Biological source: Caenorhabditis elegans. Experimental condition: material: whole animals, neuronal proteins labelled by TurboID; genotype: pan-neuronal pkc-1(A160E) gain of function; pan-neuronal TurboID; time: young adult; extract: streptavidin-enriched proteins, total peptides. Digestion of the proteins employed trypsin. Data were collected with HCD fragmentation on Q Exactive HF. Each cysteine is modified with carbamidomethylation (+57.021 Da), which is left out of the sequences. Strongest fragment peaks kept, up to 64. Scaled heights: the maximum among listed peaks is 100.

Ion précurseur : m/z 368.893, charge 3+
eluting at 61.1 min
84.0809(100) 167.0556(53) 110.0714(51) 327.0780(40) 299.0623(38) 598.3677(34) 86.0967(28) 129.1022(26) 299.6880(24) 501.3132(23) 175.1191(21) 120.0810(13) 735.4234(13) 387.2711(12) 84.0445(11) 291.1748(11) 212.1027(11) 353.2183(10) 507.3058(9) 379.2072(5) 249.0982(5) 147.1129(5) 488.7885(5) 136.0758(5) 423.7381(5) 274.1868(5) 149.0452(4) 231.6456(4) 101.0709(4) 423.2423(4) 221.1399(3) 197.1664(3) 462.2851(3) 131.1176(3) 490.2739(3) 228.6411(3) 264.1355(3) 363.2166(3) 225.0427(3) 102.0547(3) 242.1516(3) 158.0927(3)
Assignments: K-NH3 immonium = 84.08, H immonium = 110.07, y5+ = 598.37, L/I immonium = 86.10, y5++ = 299.69, y4+ = 501.31, y1+ = 175.12, y6+ = 735.42, y3+ = 387.27, Q-NH3 immonium = 84.04, y5-NH3++ = 291.17, internal PN = 212.10, b3-NH3+ = 353.22, b4+ = 507.31, internal LQH = 379.21, y8++ = 488.79, y7-NH3++ = 423.74, y2+ = 274.19, Q immonium = 101.07, b4-NH3+ = 490.27, parent-NH3+++ = 363.22, internal LQ = 242.15, y1-NH3+ = 158.09
First choice: KLQHPNIVR
Certainty: high, 99%
Modified residues: none | Chemical formula: C49H85N17O12 | Explained intensity: 64% | Backbone bonds with an ion: 7 of 8 | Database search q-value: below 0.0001 | Protein: Calcium/calmodulin-dependent protein kinase type II (unc-43, O62305) | Location: 65-73 | Organism: Caenorhabditis elegans | Measured neutral mass: 1103.657 Da